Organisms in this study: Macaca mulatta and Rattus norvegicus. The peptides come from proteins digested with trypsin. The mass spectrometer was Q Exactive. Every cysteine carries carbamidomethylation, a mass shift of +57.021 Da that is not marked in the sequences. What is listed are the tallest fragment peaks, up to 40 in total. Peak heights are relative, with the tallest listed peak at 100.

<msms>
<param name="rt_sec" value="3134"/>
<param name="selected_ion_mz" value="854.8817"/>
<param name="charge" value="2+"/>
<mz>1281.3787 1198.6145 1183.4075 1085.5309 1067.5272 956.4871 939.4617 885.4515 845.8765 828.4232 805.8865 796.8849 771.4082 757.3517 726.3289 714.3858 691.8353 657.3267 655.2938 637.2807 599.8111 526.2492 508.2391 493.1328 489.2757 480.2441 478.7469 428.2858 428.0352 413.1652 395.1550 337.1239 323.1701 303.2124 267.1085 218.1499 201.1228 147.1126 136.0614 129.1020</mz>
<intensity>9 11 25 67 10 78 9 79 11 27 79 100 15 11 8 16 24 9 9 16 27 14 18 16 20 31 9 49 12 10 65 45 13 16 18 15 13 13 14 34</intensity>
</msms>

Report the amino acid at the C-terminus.
K (lysine).

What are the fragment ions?
147.1126 [y1 +K], 303.2124 [y2 +R], 489.2757 [y4 +GE], 714.3858 [y6 +PQ], 771.4082 [y7 +G], 828.4232 [y8 +G], 885.4515 [y9 +G], 956.4871 [y10 +A], 478.7469 [y10^2+], 1085.5309 [y11 +E], 1198.6145 [y12 +I], 599.8111 [y12^2+], 657.3267 [y13^2+ +D], 129.1020 [y1-H2O], 939.4617 [y10-NH3], 1067.5272 [y11-H2O], 691.8353 [y14-H3PO4^2+], 413.1652 [b4-H3PO4], 493.1328 [b4-H2O], 526.2492 [b5-H3PO4], 655.2938 [b6-H3PO4], 726.3289 [b7-H3PO4], 201.1228 [a2], 805.8865 [precursor-H3PO4^2+], 845.8765 [precursor-H2O^2+]

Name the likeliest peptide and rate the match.
#1 EVS[Phospho]DIEAGGGPQGERK [99%]

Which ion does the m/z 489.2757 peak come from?
Ion: y4. m/z: 489.2757. Corresponds to the last 4 residues (GERK), charge 1+.

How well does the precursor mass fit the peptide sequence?
The m/z should be 854.8805 in theory, so the error is +1.4 ppm.